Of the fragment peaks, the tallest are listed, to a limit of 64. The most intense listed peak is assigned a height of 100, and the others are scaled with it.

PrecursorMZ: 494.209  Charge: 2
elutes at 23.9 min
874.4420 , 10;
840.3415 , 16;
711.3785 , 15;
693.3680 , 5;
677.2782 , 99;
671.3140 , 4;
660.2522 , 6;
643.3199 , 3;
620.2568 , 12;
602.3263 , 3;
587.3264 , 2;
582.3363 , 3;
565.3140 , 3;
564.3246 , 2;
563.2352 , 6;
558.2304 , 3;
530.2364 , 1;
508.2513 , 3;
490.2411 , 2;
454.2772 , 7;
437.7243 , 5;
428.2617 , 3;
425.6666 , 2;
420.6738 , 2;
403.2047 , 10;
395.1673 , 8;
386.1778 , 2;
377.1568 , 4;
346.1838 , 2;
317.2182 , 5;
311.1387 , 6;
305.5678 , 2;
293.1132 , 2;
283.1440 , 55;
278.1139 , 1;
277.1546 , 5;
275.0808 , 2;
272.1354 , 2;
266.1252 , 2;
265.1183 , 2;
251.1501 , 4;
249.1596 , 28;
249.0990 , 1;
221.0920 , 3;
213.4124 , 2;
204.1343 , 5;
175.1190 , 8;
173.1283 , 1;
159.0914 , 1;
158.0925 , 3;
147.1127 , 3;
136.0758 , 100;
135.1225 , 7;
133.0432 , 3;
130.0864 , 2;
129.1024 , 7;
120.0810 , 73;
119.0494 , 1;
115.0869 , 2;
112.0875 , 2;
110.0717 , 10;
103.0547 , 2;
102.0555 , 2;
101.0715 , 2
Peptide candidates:
1) FYGGC(cam)GGNR [99%]
Matched intensity: 69% | Backbone bonds with an ion: 7 of 8 | Precursor neutral mass: 986.403 Da | Specificity: one end was not made by the enzyme | Residues whose order the peaks leave open: G7-N8
Fragment ions: 136.0758 [immonium Y] | 677.2782 [y7] | 120.0810 [immonium F] | 283.1440 [a2] | 840.3415 [y8] | 620.2568 [y6] | 403.2047 [y4] | 175.1190 [y1] | 660.2522 [y7-NH3] | 311.1387 [b2] | 563.2352 [y5] | 133.0432 [immonium C(cam)] | 221.0920 [internal-YG] | 158.0925 [y1-NH3] | 420.6738 [y8++] | 272.1354 [y2-NH3] | 386.1778 [y4-NH3] | 275.0808 [internal-GGC(cam)] | 346.1838 [y3] | 112.0875 [immonium R-NH3] | 278.1139 [internal-YGG]

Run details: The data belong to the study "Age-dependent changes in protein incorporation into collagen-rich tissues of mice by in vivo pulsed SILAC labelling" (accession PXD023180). The sample under study is from Mus musculus. Bone/cartilage: DTT/IAA, 4 M GuHCl, trypsin; plasma and cryomilled skin: urea/SDS extraction, methanol/chloroform precipitation, trypsin; C18 SPE. Nano-LC (50 cm EASY-Spray, 60 min gradient) on Orbitrap Fusion Lumos or Q Exactive HF. Conditions of this sample: treatment: pulsed SILAC heavy lysine diet. Peptides were generated by digestion with trypsin. Fragmented by HCD.